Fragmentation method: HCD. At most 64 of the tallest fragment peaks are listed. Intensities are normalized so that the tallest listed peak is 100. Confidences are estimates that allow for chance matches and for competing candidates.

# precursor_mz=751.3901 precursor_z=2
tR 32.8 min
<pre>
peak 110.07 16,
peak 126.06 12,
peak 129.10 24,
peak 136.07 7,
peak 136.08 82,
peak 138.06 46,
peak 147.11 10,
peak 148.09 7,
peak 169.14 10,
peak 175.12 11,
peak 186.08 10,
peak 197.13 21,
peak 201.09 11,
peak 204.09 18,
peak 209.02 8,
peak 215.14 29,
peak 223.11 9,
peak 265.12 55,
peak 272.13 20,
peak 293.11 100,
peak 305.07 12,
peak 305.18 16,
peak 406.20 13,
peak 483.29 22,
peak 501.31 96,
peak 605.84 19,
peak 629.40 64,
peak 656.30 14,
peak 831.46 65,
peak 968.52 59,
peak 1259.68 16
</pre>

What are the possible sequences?
YELQHSDKPVGTK
Confidence: near certain, 99%

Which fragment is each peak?
y1 (147.11), y3 (305.18), y5 (501.31), y6 (629.40), y8 (831.46), y9 (968.52), b2 (293.11), b3 (406.20), y1-H2O (129.10), y5-H2O (483.29), a2 (265.12), int. PV-CO (169.14), int. PV (197.13), immonium H (110.07), immonium Y (136.08)

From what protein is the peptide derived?
Ubiquitin carboxyl-terminal hydrolase 7 (USP7, Q93009), residues 265 to 277.